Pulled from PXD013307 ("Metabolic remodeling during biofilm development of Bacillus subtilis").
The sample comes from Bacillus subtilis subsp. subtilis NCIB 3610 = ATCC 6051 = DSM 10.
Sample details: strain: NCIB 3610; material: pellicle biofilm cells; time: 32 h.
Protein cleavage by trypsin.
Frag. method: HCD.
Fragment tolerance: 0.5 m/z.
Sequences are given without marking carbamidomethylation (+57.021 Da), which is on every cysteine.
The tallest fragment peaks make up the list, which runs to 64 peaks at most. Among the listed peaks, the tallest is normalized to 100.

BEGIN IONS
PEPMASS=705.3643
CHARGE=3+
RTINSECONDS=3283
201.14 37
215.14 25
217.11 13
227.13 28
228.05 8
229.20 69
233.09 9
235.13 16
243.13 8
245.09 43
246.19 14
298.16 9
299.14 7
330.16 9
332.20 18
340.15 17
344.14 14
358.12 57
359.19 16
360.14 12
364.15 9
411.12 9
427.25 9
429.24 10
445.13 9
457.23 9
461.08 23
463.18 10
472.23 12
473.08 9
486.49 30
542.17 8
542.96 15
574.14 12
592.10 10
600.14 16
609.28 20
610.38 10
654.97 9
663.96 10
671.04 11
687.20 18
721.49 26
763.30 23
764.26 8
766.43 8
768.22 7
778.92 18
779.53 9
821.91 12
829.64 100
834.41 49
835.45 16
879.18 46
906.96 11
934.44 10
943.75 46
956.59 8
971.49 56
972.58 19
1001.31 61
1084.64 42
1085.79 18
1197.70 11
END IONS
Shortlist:
1. IDEVTDDEILHAYQLIAR | very high, 99%
PTMs: none; Chemical formula: C93H148N24O32; Monoisotopic mass: 2113.0691 Da; Matched intensity: 63%; Cleavages seen: 14 of 17; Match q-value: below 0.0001; Taxon: Bacillus subtilis; Observed mass: 2113.071 Da; Residues whose order the peaks leave open: L15-R18
Peaks accounted for:
829.64 y14(2+)
229.20 b2
1001.31 y17(2+)
358.12 b3
971.49 y8
834.41 y7
943.75 y16(2+)
879.18 y15(2+)
1084.64 y9
201.14 a2
486.49 y8(2+)
721.49 y12(2+)
763.30 y6
972.58 y8 iso1
778.92 y13(2+)
1085.79 y9 iso1
340.15 b3-H2O
600.14 y5
835.45 y7 iso1
542.96 y9(2+)
821.91 b14(2+)
472.23 y4
1197.70 y10
663.96 y11(2+)
330.16 a3
457.23 b4
764.26 y6 iso1